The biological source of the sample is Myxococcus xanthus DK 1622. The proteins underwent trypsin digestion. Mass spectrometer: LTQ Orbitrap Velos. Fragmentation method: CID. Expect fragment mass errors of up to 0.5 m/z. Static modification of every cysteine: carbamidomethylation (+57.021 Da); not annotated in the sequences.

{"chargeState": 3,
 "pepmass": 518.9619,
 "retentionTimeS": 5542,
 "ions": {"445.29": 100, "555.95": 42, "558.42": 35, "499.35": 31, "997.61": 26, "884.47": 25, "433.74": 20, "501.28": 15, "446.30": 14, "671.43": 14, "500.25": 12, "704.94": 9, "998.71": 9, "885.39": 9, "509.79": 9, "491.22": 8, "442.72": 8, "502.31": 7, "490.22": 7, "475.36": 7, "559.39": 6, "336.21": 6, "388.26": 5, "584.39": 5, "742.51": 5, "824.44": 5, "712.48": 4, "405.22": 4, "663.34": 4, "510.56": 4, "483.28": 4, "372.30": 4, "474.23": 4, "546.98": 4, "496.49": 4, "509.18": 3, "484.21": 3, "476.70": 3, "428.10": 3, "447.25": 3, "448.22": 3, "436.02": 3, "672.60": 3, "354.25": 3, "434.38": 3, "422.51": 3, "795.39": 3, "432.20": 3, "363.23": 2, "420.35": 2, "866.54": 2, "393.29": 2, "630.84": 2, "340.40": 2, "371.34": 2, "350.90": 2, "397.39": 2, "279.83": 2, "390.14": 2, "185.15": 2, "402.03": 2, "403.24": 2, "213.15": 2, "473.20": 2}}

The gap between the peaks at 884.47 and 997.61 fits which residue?
The residue matching the gap of 113.14 is leucine or isoleucine (L/I), residue mass 113.08.

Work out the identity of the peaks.
336.21: y6^2+, 388.26: y3, 433.74: b9-H2O^2+, 442.72: b9^2+, 445.29: y4, 446.30: y4 iso1, 499.35: b10^2+, 555.95: b11^2+, 558.42: y5, 559.39: y5 iso1, 584.39: b12^2+, 671.43: y6, 672.60: y6 iso1, 704.94: b14^2+, 742.51: y7, 795.39: b8-H2O, 884.47: b9, 885.39: b9 iso1, 997.61: b10, 998.71: b10 iso1

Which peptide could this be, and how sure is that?
IPEDGSLTALLGQIK (confidence 0.99)

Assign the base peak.
The peak at m/z 445.29 belongs to y4, i.e. the last 4 residues (GQIK), charge 1+.